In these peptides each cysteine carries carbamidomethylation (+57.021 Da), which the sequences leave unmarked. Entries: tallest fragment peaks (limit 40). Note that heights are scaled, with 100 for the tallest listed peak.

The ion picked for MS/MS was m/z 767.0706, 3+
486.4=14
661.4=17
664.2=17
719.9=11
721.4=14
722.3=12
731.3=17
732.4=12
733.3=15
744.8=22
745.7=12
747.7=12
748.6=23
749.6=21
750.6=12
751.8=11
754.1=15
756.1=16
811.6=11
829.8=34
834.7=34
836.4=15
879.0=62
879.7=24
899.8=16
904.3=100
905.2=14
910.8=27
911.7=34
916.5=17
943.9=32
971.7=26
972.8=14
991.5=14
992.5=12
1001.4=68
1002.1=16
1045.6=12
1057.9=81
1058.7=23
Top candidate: GKIDEVTDDEILHAYQLIAR
Estimated probability: 90%
PTMs: none | Monoisotopic mass: 2298.1856 Da | Precursor mass error: +1.9 ppm | Backbone bonds with an ion: 9 of 19 | Organism: Bacillus subtilis | Peptide ends: one end was not made by the enzyme | Residues whose order the peaks leave open: G1-K2, T7-D8, E10-L12, A14-R20
Assignments:
m/z 834.7: y7
m/z 971.7: y8
m/z 486.4: y8²⁺
m/z 664.2: y11²⁺
m/z 721.4: y12²⁺
m/z 829.8: y14²⁺
m/z 879.0: y15²⁺
m/z 943.9: y16²⁺
m/z 1001.4: y17²⁺
m/z 1057.9: y18²⁺
m/z 733.3: b13²⁺
m/z 972.8: y8 isotope

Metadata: Organism: Bacillus subtilis subsp. subtilis str. 168. It compares small protein enrichment on small-pore solid phase material, alternative proteases to trypsin (Lys-C, Arg-C, chymotrypsin) and a proteogenomic search database, and applies the protocol to cells grown under 14 conditions. Sample conditions: strain: 168 trp+; material: cells (intracellular proteins); extract: Arg-C digest; method: LTQ Orbitrap Elite, CID. Proteolysis: trypsin. Peptides were fragmented with CID. MS2 resolution: low (0.5 m/z tolerance).